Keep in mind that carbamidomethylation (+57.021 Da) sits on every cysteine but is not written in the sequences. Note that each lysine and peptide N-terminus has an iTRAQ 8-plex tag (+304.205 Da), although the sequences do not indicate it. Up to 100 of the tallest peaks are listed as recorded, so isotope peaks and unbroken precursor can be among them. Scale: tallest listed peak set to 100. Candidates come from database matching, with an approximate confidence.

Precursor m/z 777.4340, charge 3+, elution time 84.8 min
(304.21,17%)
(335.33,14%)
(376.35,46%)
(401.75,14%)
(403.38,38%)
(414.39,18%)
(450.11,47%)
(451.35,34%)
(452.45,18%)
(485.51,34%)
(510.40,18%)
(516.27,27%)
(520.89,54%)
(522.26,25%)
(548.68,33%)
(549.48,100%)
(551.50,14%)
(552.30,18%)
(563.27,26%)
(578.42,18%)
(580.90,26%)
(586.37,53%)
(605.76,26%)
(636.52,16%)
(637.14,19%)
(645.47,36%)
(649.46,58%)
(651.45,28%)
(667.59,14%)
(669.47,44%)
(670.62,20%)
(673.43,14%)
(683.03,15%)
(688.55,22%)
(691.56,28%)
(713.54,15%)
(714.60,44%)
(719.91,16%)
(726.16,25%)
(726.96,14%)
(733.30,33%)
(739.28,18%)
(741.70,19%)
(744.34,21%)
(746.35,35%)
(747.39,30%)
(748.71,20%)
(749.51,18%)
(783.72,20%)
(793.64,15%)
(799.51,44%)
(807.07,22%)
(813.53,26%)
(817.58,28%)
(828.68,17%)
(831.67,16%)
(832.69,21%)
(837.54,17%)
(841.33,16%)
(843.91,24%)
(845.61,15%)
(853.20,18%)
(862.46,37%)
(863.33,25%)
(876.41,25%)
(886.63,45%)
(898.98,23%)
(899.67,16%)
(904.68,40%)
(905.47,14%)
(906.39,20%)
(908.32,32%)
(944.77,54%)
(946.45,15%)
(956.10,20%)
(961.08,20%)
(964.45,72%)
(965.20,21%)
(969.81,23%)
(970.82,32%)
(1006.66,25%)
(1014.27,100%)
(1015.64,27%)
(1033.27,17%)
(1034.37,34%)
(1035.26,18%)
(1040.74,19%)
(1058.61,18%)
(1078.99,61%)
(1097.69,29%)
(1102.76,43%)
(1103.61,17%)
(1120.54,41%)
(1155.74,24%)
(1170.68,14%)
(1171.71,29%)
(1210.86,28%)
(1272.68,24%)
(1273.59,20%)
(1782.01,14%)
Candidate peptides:
1) APGALLAAAGLSESATEIVER, probability 0.99
Mods: only the fixed ones | Chemical formula: C94[13C]7H172N27[15N]O34 | Monoisotopic mass: 2329.2796 Da | Precursor error: +0.2 ppm | Explained intensity: 33% | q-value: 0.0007 | Protein match: Vacuolar protein sorting-associated protein 51 homolog (Vps51, A6HZC7) | Position in protein: 381-401
Marked peaks: 304.21 [y2], 403.38 [y3], 516.27 [y4], 645.47 [y5], 746.35 [y6], 817.58 [y7], 904.68 [y8], 1120.54 [y10], 376.35 [b1], 714.60 [b5], 1040.74 [b9], 1097.69 [b10], 549.48 [b10++], 1210.86 [b11], 649.46 [b12++], 843.91 [b16++], 908.32 [b17++], 964.45 [b18++], 1014.27 [b19++], 1078.99 [b20++], 1015.64 [y9-H2O], 748.71 [b14-H2O++]

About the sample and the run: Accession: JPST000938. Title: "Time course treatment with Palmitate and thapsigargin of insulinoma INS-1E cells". Sample species: Rattus rattus. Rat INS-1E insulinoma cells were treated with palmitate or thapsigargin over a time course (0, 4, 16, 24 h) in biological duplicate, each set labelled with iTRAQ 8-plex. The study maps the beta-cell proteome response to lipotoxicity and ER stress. Sample conditions: material: INS-1E insulinoma cells; strain: INS-1E. enzyme=trypsin. Which instrument and fragmentation? LTQ Orbitrap Velos and CID. Fragment masses are of low resolution, good to about 0.5 m/z.